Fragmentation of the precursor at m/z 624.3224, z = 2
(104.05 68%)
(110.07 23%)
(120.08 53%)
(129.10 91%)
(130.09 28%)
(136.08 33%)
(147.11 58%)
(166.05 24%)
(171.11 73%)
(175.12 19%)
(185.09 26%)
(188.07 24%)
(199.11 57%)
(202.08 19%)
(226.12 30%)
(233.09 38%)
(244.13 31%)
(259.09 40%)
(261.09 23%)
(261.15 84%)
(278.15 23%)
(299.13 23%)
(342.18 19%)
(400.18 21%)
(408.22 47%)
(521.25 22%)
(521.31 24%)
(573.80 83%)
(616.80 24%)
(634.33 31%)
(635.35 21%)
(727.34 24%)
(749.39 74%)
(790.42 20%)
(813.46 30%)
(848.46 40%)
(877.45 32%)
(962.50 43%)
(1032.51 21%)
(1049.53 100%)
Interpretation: TPSNVNNLFNK (99%)
Mods: none
Chemical formula: C54H86N16O18
Calculated mass: 1246.6306 Da
Intensity explained: 68%
Cleavages seen: 10 of 10
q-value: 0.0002
Observed mass: 1246.630 Da
Identified fragments: 120.08 imm F | 129.10 y1-H2O+ | 130.09 y1-NH3+ | 147.11 y1+ | 171.11 a2+ | 185.09 int PS | 199.11 b2+ | 202.08 int SN | 244.13 y2-NH3+ | 261.15 y2+ | 299.13 int PSN | 342.18 int NNL | 400.18 b4+ | 408.22 y3+ | 521.31 y4+ | 573.80 y10++ | 635.35 y5+ | 727.34 b7+ | 749.39 y6+ | 848.46 y7+ | 962.50 y8+ | 1032.51 y9-NH3+ | 1049.53 y9+

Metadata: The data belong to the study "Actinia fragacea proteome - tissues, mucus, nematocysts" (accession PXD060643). Sample origin: Actinia fragacea. The sample: material: nematocysts; extract: SDT buffer protein extract, trypsin digest. The protease here was trypsin. Acquisition instrument: Q Exactive HF.